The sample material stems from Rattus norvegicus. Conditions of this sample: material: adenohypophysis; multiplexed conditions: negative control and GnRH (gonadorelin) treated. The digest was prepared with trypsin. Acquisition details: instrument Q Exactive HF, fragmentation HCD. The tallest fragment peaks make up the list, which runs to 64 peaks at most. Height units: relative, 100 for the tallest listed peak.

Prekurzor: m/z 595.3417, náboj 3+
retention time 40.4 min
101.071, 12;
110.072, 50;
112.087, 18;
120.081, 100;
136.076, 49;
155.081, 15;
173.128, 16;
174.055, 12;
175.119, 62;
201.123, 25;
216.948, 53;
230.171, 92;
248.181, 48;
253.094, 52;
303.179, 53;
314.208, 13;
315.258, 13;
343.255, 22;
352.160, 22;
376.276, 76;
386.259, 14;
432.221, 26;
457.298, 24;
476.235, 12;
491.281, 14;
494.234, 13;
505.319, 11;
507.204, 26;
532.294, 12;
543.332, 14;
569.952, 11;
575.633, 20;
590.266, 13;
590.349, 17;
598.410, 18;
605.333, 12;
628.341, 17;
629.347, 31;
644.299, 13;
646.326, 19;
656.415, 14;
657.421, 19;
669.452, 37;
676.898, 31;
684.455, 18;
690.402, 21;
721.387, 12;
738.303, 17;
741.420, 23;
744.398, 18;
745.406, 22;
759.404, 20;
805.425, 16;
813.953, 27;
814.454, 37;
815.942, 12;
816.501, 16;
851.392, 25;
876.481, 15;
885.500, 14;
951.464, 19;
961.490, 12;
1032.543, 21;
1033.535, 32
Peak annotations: 101.07 [immonium Q], 112.09 [immonium R-NH3], 120.08 [immonium F], 175.12 [y1], 230.17 [whole tag], 303.18 [y2], 315.26 [a1], 343.26 [b1], 432.22 [y3], 476.24 [y8-NH3²⁺], 598.41 [b4], 644.30 [y5], 669.45 [b5], 676.90 [b11²⁺], 721.39 [y13²⁺], 741.42 [b12²⁺], 951.46 [y8-NH3]
Shortlist:
1) [+229.1629]-ILAAAFPARPDEQR: 0.99
Mods: a TMT 6/10/11-plex tag on the N-terminus
Explained intensity: 34%
Backbone bonds with an ion: 7 of 13
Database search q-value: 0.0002
Precursor neutral mass: 1783.003 Da
Order not fixed by the main ion series: L2-A4, F6-R9, P10-D11